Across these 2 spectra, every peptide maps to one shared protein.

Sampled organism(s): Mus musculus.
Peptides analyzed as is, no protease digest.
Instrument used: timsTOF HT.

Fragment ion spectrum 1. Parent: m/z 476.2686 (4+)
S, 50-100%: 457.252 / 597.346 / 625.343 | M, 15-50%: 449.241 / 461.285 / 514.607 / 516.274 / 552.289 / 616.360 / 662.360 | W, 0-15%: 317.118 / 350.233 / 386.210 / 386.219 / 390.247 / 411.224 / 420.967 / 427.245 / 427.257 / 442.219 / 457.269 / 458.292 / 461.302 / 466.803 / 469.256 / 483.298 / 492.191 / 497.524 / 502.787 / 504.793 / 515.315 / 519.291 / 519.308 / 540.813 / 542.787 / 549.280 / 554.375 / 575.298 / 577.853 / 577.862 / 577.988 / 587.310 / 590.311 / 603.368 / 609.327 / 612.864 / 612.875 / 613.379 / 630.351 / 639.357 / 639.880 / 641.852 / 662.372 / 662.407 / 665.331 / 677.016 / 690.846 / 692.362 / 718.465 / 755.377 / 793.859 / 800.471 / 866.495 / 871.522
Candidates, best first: {"TRQAPAPTAHAALPHLLH": "high, 99%"}
Assignments:
m/z 386.219: b3
m/z 457.252: b4
m/z 461.285: int LPHL
m/z 504.793: y9 2+
m/z 516.274: b10 2+
m/z 519.308: y4
m/z 542.787: b11-H2O 2+
m/z 549.280: int PTAHAA
m/z 575.298: int PAPTAH
m/z 587.310: b12 2+
m/z 597.346: a6
m/z 616.360: y5
m/z 625.343: b6
m/z 630.351: y12-H2O 2+
m/z 639.357: y12 2+
m/z 800.471: y7
m/z 871.522: y8

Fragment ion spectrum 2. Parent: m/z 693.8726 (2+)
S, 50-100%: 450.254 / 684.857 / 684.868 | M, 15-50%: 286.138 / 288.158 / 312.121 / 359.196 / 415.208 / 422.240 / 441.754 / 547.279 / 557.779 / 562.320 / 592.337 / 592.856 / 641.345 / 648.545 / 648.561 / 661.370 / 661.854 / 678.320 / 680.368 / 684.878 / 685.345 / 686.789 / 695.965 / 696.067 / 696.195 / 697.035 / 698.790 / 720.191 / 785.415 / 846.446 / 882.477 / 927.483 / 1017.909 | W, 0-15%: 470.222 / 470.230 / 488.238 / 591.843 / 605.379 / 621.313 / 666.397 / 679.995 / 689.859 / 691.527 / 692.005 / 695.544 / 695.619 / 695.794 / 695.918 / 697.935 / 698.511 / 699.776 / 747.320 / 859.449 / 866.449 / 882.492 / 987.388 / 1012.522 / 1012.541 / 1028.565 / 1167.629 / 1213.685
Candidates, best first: {"SSLAEPRVSVREG": "high, 98%"}
Assignments:
m/z 288.158: b3
m/z 359.196: b4
m/z 441.754: y8-NH3 2+
m/z 450.254: y8 2+
m/z 470.222: b5-H2O
m/z 488.238: b5
m/z 547.279: y5
m/z 591.843: b11 2+
m/z 641.345: y12-H2O 2+
m/z 684.868: prec-H2O 2+
m/z 685.345: prec-NH3 2+
m/z 785.415: y7-NH3
m/z 882.477: y8-NH3
m/z 927.483: b9
m/z 1028.565: y9

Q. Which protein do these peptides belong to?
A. Fatty acid synthase (Fasn, P19096).